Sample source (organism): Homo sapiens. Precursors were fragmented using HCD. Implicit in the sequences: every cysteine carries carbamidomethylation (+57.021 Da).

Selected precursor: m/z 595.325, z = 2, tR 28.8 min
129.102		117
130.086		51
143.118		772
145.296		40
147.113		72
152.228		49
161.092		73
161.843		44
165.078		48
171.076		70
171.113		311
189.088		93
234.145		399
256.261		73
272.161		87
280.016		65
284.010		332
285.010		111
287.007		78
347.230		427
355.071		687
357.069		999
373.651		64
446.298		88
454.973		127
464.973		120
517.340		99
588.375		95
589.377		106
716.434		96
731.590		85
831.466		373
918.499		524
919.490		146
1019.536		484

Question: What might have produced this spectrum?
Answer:
* GITSDQAAVISK 0.99

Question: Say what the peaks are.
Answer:
y1-H2O+: 129.102
y1-NH3+: 130.086
a2+: 143.118
y1+: 147.113
TS-CO internal: 161.092
TS-H2O internal: 171.076
b2+: 171.113
TS internal: 189.088
y2+: 234.145
b3+: 272.161
y3+: 347.230
y4+: 446.298
y5+: 517.340
y6+: 588.375
y7+: 716.434
y8+: 831.466
y9+: 918.499
y10+: 1019.536